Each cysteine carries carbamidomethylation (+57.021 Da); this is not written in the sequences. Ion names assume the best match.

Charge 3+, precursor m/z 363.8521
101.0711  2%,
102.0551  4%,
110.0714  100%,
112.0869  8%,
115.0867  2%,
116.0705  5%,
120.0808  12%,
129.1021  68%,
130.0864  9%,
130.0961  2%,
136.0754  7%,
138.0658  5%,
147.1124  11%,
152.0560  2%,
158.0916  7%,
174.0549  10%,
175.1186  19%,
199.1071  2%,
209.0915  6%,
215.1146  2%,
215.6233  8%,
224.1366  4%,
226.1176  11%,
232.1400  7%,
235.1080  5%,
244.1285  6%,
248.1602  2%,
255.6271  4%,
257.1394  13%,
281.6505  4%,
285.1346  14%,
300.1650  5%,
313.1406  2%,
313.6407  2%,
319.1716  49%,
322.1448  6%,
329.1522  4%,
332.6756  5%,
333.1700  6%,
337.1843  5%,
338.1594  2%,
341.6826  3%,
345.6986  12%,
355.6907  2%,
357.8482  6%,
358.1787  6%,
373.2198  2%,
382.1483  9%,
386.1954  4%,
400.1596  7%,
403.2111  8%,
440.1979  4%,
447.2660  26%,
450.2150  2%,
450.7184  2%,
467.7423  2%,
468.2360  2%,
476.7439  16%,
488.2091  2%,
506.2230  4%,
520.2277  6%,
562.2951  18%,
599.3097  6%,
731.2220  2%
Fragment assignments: 110.0714 imm. H, 319.1716 y3, 447.2660 y4, 175.1186 y1, 562.2951 y5, 476.7439 y8++, 285.1346 b2, 257.1394 a2, 120.0808 imm. F, 345.6986 y6++, 382.1483 b3-H2O, 403.2111 y7++, 215.6233 y4-NH3++, 112.0869 imm. R-NH3, 400.1596 b3, 158.0916 y1-NH3, 232.1400 y2, 358.1787 prec-NH3+++, 244.1285 internal DK, 357.8482 prec-H2O+++, 322.1448 b5++, 337.1843 y6-NH3++, 255.6271 b4-H2O++, 506.2230 internal FDKD, 386.1954 b6++, 281.6505 y5++, 224.1366 y4++, 467.7423 y8-H2O++, 468.2360 y8-NH3++, 313.1406 b5-H2O++, 215.1146 y2-NH3
Best hit: HFDKDKSGR
ID confidence: confident, 99%
Other possibilities: none close
PTMs: none; Backbone bonds with an ion: 8 of 8; From protein: Spectrin alpha chain, non-erythrocytic 1 (SPTAN1, Q13813); Residues: 2334-2342; Protein's organism: Homo sapiens; Measured neutral mass: 1088.534 Da; Order not fixed by the main ion series: none

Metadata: The sample originates from Homo sapiens. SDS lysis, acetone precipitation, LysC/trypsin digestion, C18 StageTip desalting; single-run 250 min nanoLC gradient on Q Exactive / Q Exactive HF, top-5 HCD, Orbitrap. Sample conditions: material: cell line; strain: OVCA433. Peptides were generated by digestion with trypsin. Fragmentation by HCD.